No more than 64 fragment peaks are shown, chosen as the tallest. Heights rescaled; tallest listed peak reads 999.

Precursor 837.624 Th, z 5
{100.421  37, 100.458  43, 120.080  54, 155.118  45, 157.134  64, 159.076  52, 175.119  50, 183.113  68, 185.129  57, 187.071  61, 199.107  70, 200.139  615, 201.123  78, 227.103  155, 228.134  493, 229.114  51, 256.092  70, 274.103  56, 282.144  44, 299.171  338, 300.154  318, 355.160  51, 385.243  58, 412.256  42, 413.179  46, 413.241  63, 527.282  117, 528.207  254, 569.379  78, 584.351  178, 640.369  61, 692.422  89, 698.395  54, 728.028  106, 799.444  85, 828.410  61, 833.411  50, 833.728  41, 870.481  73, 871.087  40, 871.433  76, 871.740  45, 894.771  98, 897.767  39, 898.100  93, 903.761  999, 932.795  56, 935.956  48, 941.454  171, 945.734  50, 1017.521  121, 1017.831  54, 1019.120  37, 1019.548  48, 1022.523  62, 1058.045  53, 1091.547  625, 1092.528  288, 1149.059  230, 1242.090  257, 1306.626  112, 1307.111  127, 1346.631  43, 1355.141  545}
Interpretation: DASVSFSEEDINRYLASSIHPQQHGTLAIFATNPAAGIR
How sure: 60%
Could also be: none found
Measured neutral mass: 4183.084 Da
Assignments: [(584.351, "y6"), (799.444, "y8"), (870.481, "y9"), (256.092, "b3-H2O"), (187.071, "b2"), (274.103, "b3"), (698.395, "y7"), (120.080, "imm. F"), (159.076, "a2"), (355.160, "b4-H2O"), (175.119, "y1")]

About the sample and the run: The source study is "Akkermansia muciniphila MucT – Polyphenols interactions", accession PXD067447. The sample was prepared from Akkermansia muciniphila ATCC BAA-835. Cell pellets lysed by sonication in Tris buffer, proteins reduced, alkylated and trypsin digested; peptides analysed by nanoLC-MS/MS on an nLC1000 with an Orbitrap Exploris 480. Recorded for this sample: strain: MucT (ATCC BAA-835); material: cells; medium: basal medium; treatment: vehicle control; time: 12 h. Digestion enzyme: trypsin. These are HCD spectra acquired on Orbitrap Exploris 480.